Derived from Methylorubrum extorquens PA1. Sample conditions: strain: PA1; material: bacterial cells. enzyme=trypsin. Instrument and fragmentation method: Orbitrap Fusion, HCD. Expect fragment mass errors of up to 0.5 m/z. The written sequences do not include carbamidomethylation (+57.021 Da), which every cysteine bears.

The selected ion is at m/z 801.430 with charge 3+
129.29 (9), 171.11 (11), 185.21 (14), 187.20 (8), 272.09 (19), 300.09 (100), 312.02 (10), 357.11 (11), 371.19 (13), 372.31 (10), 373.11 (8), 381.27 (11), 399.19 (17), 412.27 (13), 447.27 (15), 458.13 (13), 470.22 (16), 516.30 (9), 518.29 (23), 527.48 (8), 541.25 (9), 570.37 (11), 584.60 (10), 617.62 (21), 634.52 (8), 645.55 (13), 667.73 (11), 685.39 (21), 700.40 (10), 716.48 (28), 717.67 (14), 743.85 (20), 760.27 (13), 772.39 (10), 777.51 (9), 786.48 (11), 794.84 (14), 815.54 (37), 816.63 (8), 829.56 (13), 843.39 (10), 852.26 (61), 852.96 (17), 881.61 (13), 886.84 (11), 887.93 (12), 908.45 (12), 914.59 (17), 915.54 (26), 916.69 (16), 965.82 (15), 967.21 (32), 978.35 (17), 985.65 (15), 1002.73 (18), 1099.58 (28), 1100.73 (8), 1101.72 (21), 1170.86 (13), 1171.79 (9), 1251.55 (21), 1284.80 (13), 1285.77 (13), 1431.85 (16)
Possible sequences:
  ADLVSTLN[Deamidated]GVFNANAVVVVAHYK	fair, 70%
  ADLVSTLNGVFNAN[Deamidated]AVVVVAHYK	speculative, 10%
  ADLVSTLNGVFN[Deamidated]ANAVVVVAHYK	speculative, 5%
The fragments leave the site open.
Protein: Large ribosomal subunit protein uL10 (rplJ, A9W8N6); Residues: 7-29; Observed mass: 2401.268 Da
Assignments (top candidate): y3 +HYK 447.27 | y4 +A 518.29 | y6 +VV 716.48 | y7 +V 815.54 | y8 +V 914.59 | y9 +A 985.65 | y10 +N 1099.58 | y11 +A 1170.86 | y12 +N 1284.80 | y13 +F 1431.85 | y16 2+ +N[Deamidated]GV 852.26 | y17 2+ +L 908.45 | y19 2+ +ST 1002.73 | b2 +AD 187.20 | b3 +L 300.09 | b4 +V 399.19 | b7 +STL 700.40 | b4-H2O 381.27 | y6 iso1 717.67 | y7 iso1 816.63 | y10 iso1 1100.73 | y11 iso1 1171.79 | y12 iso1 1285.77